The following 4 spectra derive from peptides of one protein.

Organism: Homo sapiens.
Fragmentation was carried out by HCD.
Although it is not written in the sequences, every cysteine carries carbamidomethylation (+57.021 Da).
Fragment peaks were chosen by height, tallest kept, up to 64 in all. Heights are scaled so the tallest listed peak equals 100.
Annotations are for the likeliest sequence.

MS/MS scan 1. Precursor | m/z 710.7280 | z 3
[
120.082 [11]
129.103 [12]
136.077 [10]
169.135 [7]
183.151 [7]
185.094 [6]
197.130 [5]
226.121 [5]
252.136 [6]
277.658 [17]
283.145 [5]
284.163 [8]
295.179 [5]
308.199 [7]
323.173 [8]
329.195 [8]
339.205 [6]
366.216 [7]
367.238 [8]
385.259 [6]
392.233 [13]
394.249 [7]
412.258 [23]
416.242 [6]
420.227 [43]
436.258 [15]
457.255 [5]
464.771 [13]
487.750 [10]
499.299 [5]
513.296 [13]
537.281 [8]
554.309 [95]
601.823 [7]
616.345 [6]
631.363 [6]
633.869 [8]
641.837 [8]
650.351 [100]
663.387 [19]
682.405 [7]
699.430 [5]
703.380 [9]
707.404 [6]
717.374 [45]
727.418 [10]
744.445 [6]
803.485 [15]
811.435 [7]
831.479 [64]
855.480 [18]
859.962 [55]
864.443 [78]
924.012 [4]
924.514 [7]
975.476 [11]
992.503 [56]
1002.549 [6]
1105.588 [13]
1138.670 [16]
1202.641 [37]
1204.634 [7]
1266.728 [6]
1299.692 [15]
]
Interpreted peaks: [(329.195, "y3"), (457.255, "y4"), (554.309, "y5"), (277.658, "y5^2"), (717.374, "y6"), (864.443, "y7"), (992.503, "y8"), (1105.588, "y9"), (1202.641, "y10"), (601.823, "y10^2"), (1299.692, "y11"), (650.351, "y11^2"), (811.435, "y15^2"), (859.962, "y16^2"), (412.258, "b4"), (663.387, "b7"), (831.479, "b9"), (416.242, "b9^2"), (464.771, "b10^2"), (513.296, "b11^2"), (1138.670, "b12"), (1266.728, "b13"), (633.869, "b13^2"), (707.404, "b14^2"), (537.281, "y5-NH3"), (975.476, "y8-NH3"), (641.837, "y11-NH3^2"), (295.179, "b3-H2O"), (394.249, "b4-H2O"), (803.485, "a9"), (169.135, "int. PV-CO"), (185.094, "int. SP"), (197.130, "int. PV"), (226.121, "int. PQ"), (252.136, "int. PPG"), (284.163, "int. SPV"), (308.199, "int. PPL"), (323.173, "int. PGPA"), (339.205, "int. PLQ"), (420.227, "int. PPGPA"), (436.258, "int. PPLQ"), (120.082, "imm F"), (136.077, "imm Y")]
Candidate: KSPVPPGPAPPLQFYPQGPR [near certain]

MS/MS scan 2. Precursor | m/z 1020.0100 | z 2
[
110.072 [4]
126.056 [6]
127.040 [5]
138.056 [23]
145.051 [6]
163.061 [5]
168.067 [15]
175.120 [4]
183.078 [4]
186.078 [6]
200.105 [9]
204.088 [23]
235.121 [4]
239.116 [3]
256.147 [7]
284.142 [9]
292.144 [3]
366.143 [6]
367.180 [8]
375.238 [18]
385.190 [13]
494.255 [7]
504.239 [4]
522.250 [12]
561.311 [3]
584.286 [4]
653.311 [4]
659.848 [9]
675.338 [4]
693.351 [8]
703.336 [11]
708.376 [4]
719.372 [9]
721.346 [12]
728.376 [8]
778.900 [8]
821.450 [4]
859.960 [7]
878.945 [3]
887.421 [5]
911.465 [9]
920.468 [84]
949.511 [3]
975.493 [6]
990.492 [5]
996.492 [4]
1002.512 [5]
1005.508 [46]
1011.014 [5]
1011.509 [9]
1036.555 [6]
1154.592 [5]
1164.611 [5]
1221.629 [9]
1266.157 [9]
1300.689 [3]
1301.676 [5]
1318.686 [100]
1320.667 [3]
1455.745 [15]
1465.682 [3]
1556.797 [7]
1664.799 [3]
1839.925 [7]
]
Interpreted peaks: [(175.120, "y1"), (375.238, "y3"), (708.376, "y6"), (821.450, "y7"), (949.511, "y8"), (1036.555, "y9"), (1164.611, "y10"), (1221.629, "y11"), (1318.686, "y12"), (659.848, "y12^2"), (1455.745, "y13"), (728.376, "y13^2"), (1556.797, "y14"), (778.900, "y14^2"), (1839.925, "y16"), (920.468, "y16^2"), (200.105, "b2"), (584.286, "b5"), (721.346, "b6"), (1664.799, "b15"), (719.372, "y13-H2O^2"), (911.465, "y16-H2O^2"), (975.493, "y17-H2O^2"), (183.078, "b2-NH3"), (703.336, "b6-H2O"), (693.351, "a6"), (1011.014, "parent-H2O^2"), (1011.509, "parent-NH3^2"), (235.121, "int. HP"), (239.116, "int. TH"), (256.147, "int. PW-CO"), (284.142, "int. PW"), (292.144, "int. HPG"), (367.180, "int. PWT-H2O"), (385.190, "int. PWT"), (522.250, "int. PWTH"), (110.072, "imm H")]
Candidate: AQPWTHPGQSQLFADLSR [very likely]

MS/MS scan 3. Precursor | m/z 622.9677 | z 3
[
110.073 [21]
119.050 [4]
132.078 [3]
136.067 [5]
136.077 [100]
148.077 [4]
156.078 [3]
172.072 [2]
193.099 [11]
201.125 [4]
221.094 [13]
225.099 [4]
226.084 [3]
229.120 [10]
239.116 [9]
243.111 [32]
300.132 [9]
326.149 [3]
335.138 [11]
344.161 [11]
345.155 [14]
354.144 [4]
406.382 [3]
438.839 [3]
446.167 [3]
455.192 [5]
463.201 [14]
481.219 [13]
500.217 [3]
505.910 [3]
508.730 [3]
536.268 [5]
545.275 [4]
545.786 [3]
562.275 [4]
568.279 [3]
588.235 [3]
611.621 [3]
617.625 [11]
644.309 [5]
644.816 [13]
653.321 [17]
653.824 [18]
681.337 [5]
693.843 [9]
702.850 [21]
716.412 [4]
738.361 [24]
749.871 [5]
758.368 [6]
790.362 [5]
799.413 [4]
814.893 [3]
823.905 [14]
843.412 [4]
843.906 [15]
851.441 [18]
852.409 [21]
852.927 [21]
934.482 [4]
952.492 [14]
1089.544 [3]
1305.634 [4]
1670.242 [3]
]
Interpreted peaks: [(243.111, "y2"), (344.161, "y3"), (481.219, "y4"), (681.337, "y6"), (738.361, "y7"), (851.441, "y8"), (952.492, "y9"), (1089.544, "y10"), (545.275, "y10^2"), (1305.634, "y12"), (653.321, "y12^2"), (702.850, "y13^2"), (823.905, "y15^2"), (852.409, "y16^2"), (221.094, "b2"), (335.138, "b3"), (463.201, "b4"), (508.730, "b9^2"), (644.309, "b12^2"), (693.843, "b13^2"), (225.099, "y2-H2O"), (326.149, "y3-H2O"), (562.275, "y5-H2O"), (934.482, "y9-H2O"), (536.268, "y10-H2O^2"), (758.368, "y14-NH3^2"), (814.893, "y15-H2O^2"), (843.412, "y16-H2O^2"), (843.906, "y16-NH3^2"), (446.167, "b4-NH3"), (500.217, "b9-NH3^2"), (193.099, "a2"), (172.072, "int. GN"), (201.125, "int. TV"), (239.116, "int. HT"), (300.132, "int. GNQ"), (354.144, "int. SEH"), (455.192, "int. SEHT"), (110.073, "imm H"), (136.077, "imm Y"), (653.824, "y12^2+i")]
Candidate: YGNQVSEHTLGTVHTHS [near certain]

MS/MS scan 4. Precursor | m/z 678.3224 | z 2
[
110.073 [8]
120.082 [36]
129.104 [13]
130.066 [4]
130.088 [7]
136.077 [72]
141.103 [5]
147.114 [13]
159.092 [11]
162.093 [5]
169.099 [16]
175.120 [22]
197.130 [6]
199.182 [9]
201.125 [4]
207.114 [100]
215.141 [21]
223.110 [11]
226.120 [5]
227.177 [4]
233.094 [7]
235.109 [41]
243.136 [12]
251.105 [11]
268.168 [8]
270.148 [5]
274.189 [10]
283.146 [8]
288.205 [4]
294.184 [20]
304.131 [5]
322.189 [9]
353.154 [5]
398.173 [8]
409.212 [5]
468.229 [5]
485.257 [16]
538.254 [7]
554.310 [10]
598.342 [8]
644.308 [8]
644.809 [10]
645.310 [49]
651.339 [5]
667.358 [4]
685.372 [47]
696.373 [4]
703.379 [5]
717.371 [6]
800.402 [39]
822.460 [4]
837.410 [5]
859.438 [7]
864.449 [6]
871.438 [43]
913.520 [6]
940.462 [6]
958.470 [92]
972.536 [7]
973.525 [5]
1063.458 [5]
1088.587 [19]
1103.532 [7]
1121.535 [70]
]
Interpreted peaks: [(175.120, "y1"), (322.189, "y2"), (485.257, "y3"), (598.342, "y4"), (685.372, "y5"), (800.402, "y6"), (871.438, "y7"), (958.470, "y8"), (1121.535, "y9"), (235.109, "b2"), (398.173, "b3"), (468.229, "y3-NH3"), (667.358, "y5-H2O"), (940.462, "y8-H2O"), (1103.532, "y9-H2O"), (207.114, "a2"), (201.125, "int. SI"), (223.110, "int. YS-CO"), (233.094, "int. YS-H2O"), (251.105, "int. YS"), (120.082, "imm F"), (136.077, "imm Y")]
Candidate: SFYSADSIYFR [near certain]

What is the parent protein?
Amine oxidase [copper-containing] 3 (AOC3, Q16853).

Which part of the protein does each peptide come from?
AQPWTHPGQSQLFADLSR (48-65), KSPVPPGPAPPLQFYPQGPR (303-322), YGNQVSEHTLGTVHTHS (507-523), SFYSADSIYFR (716-726).

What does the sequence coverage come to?
A total of 66 of 763 residues (9%).